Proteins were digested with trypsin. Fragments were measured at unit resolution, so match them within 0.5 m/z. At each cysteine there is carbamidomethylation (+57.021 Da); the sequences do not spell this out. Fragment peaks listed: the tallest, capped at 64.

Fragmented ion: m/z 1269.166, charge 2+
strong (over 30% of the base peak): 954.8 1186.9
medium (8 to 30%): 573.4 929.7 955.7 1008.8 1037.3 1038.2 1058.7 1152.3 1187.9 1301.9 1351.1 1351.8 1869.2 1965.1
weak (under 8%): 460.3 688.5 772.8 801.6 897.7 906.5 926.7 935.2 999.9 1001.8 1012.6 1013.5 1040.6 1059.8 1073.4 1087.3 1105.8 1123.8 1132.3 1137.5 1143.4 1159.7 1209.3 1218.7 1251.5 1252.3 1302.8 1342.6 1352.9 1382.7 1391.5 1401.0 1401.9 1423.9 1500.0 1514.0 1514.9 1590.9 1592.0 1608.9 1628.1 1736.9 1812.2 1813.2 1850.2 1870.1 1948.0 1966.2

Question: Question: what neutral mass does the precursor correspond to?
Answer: By the relation M = (m/z − 1.00728) × 2, M is 2536.317 Da.

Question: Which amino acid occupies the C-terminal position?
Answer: R, arginine.

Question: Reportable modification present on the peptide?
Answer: No reportable modification.

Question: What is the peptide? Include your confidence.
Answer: YAGTEFGPSNLVDKEKLDIVVSR
Confidence: high

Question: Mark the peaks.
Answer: 460.3 = y4 | 573.4 = y5 | 688.5 = y6 | 801.6 = y7 | 929.7 = y8 | 1058.7 = y9 | 1186.9 = y10 | 1301.9 = y11 | 1401.0 = y12 | 1514.0 = y13 | 1628.1 = y14 | 1812.2 = y16 | 1869.2 = y17 | 935.2 = y17++ | 1008.8 = y18++ | 1073.4 = y19++ | 1123.8 = y20++ | 1152.3 = y21++ | 1351.8 = b13 | 1608.9 = b15 | 1736.9 = b16 | 1965.1 = b18 | 1040.6 = y9-H2O | 1218.7 = b12-H2O | 1590.9 = b15-H2O | 1948.0 = b18-NH3 | 1059.8 = y9 isotope | 1302.8 = y11 isotope | 1352.9 = b13 isotope | 1401.9 = y12 isotope | 1514.9 = y13 isotope | 1813.2 = y16 isotope | 1870.1 = y17 isotope | 1966.2 = b18 isotope

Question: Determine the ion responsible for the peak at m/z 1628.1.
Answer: The ion y14 accounts for m/z 1628.1: the last 14 residues (NLVDKEKLDIVVSR), charge 1+.

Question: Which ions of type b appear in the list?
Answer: b13, b15, b16 and b18.

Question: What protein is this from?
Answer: Nitrogen regulatory protein PII (GLB1, A0ABF7PHF3), residues 124 to 146 (not unique: other genes encoding it, 1).